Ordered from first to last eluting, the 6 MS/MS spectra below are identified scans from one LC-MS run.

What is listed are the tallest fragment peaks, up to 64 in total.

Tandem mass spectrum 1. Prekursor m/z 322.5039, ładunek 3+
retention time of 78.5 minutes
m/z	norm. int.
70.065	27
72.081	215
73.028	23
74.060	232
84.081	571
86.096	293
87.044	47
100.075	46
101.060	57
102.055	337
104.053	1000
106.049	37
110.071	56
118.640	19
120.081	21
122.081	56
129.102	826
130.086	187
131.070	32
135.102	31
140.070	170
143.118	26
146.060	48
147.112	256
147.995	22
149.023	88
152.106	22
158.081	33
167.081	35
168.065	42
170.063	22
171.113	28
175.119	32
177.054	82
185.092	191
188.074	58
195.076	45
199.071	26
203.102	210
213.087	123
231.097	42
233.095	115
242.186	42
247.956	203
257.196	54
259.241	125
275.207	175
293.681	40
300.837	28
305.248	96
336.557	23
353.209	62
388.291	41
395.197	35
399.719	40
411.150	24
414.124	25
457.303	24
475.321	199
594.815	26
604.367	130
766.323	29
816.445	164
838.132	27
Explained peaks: y_1 = 147.112, y_1(2+) = 74.060, y_2 = 275.207, y_3 = 388.291, y_4 = 475.321, y_5 = 604.367, y_6(2+) = 353.209, y_1-H2O = 129.102, y_1-NH3 = 130.086, y_2-H2O = 257.196, y_5-H2O(2+) = 293.681, y_7-H2O = 816.445, a_2 = 233.095, immonium K-NH3 = 84.081, immonium L/I = 86.096, immonium E = 102.055, immonium M = 104.053
Putative IDs:
1) METESLKK | 99%

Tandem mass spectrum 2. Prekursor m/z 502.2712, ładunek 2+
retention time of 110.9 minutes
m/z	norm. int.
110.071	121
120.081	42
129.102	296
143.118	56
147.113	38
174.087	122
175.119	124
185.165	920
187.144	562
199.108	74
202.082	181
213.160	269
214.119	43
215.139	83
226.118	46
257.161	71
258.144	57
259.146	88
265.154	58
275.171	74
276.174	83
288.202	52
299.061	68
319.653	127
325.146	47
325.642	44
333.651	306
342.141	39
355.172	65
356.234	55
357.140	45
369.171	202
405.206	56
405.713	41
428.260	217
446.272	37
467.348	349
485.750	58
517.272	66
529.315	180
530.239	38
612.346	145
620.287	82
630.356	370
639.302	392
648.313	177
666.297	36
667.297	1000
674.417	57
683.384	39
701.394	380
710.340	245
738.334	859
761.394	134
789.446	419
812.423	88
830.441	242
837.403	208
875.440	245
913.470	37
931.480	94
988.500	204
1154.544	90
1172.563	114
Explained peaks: y_1 = 175.119, y_4 = 517.272, y_5 = 648.313, y_6 = 761.394, y_7 = 875.440, b_2-NH3 = 226.118
Putative IDs:
1) KNIMLNDR | 90%

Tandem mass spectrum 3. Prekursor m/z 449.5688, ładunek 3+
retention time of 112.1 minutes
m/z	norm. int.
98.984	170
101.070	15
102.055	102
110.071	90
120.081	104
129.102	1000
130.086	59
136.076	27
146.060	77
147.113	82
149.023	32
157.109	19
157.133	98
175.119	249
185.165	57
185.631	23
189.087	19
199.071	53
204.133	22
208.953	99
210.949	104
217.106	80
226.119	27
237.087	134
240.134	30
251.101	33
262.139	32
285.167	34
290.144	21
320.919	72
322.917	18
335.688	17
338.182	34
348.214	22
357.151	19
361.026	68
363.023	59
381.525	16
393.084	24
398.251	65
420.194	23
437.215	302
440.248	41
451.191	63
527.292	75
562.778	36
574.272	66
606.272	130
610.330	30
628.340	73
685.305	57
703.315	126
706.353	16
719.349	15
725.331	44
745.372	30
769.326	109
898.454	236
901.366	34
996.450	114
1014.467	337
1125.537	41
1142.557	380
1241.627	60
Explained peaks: y_1 = 147.113, y_2 = 262.139, y_5 = 606.272, y_6 = 719.349, b_2 = 285.167, b_3 = 398.251, b_4 = 527.292, b_5 = 628.340, y_1-H2O = 129.102, y_1-NH3 = 130.086, b_5-H2O = 610.330, immonium Q = 101.070, immonium E = 102.055
Putative IDs:
1) RQIETLSEQDK | 90%

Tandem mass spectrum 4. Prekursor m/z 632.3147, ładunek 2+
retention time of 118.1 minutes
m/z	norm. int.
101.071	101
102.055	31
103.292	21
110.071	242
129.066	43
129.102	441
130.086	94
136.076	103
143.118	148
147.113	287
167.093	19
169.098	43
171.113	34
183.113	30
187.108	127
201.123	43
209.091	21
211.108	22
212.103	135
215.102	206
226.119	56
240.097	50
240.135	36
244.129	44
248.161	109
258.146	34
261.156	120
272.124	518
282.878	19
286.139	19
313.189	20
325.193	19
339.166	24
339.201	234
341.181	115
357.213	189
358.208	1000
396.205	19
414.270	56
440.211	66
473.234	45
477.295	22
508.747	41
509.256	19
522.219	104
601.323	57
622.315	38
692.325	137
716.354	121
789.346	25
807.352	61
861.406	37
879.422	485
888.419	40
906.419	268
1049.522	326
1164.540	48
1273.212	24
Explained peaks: y_1 = 147.113, y_2 = 261.156, y_3 = 358.208, y_4 = 473.234, y_5 = 601.323, y_6 = 716.354, y_7 = 879.422, y_7(2+) = 440.211, y_9 = 1049.522, y_10 = 1164.540, b_2 = 215.102, b_3 = 272.124, b_7(2+) = 396.205, b_8 = 906.419, y_1-H2O = 129.102, y_1-NH3 = 130.086, y_3-NH3 = 341.181, y_7-H2O = 861.406, b_8-H2O = 888.419, a_2 = 187.108, a_3 = 244.129, int(GI-CO) = 143.118, int(GI) = 171.113, int(PN) = 212.103, int(DGI) = 286.139, int(YDKD) = 522.219, immonium Y = 136.076
Putative IDs:
1) VDGIYDKDPNK | 99%

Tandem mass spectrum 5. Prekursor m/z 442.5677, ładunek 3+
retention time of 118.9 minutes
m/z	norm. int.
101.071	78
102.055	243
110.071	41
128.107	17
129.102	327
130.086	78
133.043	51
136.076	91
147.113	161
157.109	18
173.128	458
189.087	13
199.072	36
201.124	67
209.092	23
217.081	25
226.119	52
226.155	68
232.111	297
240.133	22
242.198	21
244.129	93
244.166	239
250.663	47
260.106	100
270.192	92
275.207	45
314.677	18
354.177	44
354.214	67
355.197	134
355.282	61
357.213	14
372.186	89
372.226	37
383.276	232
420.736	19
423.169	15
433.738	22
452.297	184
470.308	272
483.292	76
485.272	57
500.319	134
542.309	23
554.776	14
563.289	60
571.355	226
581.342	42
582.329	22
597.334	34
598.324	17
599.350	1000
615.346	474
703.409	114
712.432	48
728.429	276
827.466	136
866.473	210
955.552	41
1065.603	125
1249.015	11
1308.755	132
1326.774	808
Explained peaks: y_1 = 147.113, y_2 = 275.207, y_7 = 703.409, y_8 = 866.473, y_8(2+) = 433.738, y_10(2+) = 563.289, b_2 = 201.124, y_1-H2O = 129.102, y_1-NH3 = 130.086, y_5-H2O = 571.355, y_10-NH3(2+) = 554.776, a_2 = 173.128, immonium Q = 101.071, immonium C(cam) = 133.043, immonium Y = 136.076
Putative IDs:
1) TVC(cam)VYGGQSVKK | 90%
Probable co-eluting peptide: RIISEIDKQPK, charge 3, m/z 442.93; its peaks: y_2 = 244.166, b_2 = 270.192, y_3 = 372.226, b_3 = 383.276, b_4 = 470.308, y_4 = 500.319, b_5 = 599.350, y_5 = 615.346, b_6 = 712.432, y_6 = 728.429, b_7 = 827.466, b_8 = 955.552

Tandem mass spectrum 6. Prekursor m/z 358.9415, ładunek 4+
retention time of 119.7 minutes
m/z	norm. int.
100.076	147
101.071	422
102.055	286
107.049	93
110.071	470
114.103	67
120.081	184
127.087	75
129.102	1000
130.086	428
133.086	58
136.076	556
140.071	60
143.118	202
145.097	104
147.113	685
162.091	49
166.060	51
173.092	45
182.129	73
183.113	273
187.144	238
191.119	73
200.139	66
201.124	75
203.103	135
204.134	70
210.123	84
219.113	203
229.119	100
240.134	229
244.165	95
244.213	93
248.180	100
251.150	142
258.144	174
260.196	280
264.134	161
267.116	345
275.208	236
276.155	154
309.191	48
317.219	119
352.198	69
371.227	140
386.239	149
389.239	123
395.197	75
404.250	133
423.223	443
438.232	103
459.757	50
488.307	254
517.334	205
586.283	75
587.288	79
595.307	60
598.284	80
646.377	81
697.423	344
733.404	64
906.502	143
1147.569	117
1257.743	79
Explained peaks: y_1 = 147.113, y_2 = 275.208, y_3 = 404.250, y_4 = 517.334, y_5 = 646.377, y_6 = 733.404, y_9 = 1147.569, b_2 = 173.092, y_1-H2O = 129.102, y_1-NH3 = 130.086, y_3-H2O = 386.239, a_2 = 145.097, int(TLH) = 352.198, int(IEK) = 371.227, immonium E = 102.055, immonium H = 110.071, immonium Y = 136.076
Putative IDs:
1) ATLHNYSEIEKK | 99%

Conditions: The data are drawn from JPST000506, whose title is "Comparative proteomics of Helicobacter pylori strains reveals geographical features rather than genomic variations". Conditions of this sample: organism: Helicobacter pylori. Digestion of the proteins employed trypsin.